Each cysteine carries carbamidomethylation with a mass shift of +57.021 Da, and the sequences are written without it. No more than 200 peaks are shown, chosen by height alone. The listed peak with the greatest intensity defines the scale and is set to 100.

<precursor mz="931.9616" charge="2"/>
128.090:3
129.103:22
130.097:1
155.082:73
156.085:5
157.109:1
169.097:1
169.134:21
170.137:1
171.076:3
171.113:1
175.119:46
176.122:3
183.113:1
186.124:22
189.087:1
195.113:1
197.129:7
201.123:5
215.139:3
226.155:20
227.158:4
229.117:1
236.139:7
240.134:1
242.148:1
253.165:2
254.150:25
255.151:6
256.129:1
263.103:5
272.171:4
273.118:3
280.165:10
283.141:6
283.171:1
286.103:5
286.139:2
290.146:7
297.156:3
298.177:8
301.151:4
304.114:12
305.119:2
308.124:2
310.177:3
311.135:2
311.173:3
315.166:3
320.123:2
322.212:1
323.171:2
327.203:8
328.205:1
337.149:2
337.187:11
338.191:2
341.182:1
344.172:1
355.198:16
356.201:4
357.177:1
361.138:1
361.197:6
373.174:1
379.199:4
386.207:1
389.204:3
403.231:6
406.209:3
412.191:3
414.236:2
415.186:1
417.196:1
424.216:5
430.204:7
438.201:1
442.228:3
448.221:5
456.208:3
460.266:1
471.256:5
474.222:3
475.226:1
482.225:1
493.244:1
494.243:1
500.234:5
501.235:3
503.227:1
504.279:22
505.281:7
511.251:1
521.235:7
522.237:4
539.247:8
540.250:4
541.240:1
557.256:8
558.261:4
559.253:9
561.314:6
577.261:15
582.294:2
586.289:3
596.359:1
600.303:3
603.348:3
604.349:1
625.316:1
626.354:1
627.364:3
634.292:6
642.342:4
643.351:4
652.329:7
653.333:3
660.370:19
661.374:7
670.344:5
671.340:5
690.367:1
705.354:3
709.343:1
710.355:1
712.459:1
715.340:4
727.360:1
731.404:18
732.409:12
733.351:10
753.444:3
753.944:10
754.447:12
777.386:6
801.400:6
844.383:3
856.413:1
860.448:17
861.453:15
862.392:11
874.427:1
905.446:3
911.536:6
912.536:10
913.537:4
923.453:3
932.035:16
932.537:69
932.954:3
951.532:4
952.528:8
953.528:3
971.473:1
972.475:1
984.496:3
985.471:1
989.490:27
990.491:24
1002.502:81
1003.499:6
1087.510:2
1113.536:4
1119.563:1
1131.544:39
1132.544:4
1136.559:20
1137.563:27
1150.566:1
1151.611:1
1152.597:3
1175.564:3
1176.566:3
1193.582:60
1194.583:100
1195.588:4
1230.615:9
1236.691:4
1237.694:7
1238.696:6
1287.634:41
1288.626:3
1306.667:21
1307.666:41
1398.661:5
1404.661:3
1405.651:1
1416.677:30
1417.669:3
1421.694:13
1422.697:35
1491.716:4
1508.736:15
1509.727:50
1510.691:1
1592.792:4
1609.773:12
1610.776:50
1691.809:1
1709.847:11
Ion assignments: 175.119 is y1 | 290.146 is y2 | 403.231 is y3 | 504.279 is y4 | 603.348 is y5 | 660.370 is y6 | 731.404 is y7 | 860.448 is y8 | 989.490 is y9 | 1136.559 is y10 | 1193.582 is y11 | 1306.667 is y12 | 1421.694 is y13 | 1508.736 is y14 | 1609.773 is y15 | 155.082 is b2 | 254.150 is b3 | 355.198 is b4 | 442.228 is b5 | 557.256 is b6 | 670.344 is b7 | 727.360 is b8 | 874.427 is b9 | 157.109 is y1-H2O | 273.118 is y2-NH3 | 386.207 is y3-NH3 | 971.473 is y9-H2O | 1175.564 is y11-H2O | 1404.661 is y13-NH3 | 1691.809 is y16-NH3 | 236.139 is b3-H2O | 337.187 is b4-H2O | 424.216 is b5-H2O | 539.247 is b6-H2O | 652.329 is b7-H2O | 856.413 is b9-H2O | 985.471 is b10-H2O | 226.155 is a3 | 327.203 is a4 | 414.236 is a5 | 642.342 is a7 | 923.453 is parent-NH3++ | 280.165 is int PVT-H2O | 286.103 is int TSD-H2O | 286.139 is int DLG | 298.177 is int PVT | 304.114 is int TSD | 373.174 is int SDLG | 417.196 is int TSDL | 500.234 is int PVTSD | 156.085 is b2 isotope | 176.122 is y1 isotope | 227.158 is a3 isotope | 255.151 is b3 isotope | 305.119 is int TSD isotope | 328.205 is a4 isotope | 338.191 is b4-H2O isotope | 356.201 is b4 isotope | 501.235 is int PVTSD isotope | 505.281 is y4 isotope | 540.250 is b6-H2O isotope | 558.261 is b6 isotope | 604.349 is y5 isotope | 643.351 is a7 isotope | 653.333 is b7-H2O isotope | 661.374 is y6 isotope | 732.409 is y7 isotope | 861.453 is y8 isotope | 972.475 is y9-H2O isotope | 990.491 is y9 isotope | 1137.563 is y10 isotope | 1176.566 is y11-H2O isotope
Best hit: GPVTSDLGFEEAGVTLDR (prob. 99%)
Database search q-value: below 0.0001
Residues the ladder does not order: G1-P2
Apparently also in the isolation window: GLADIRPLDAEVQVIPR [z=2] - 171.113 is b2 | 242.148 is b3 | 272.171 is y2 | 357.177 is b4 | 911.536 is y8 | 951.532 is b9 | 1151.611 is b11 | 1236.691 is y11

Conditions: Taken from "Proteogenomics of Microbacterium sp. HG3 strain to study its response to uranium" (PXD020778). In terms of species, the sample is from Microbacterium sp. The sample: strain: HG3. The digestion used trypsin. MS used: Q Exactive HF.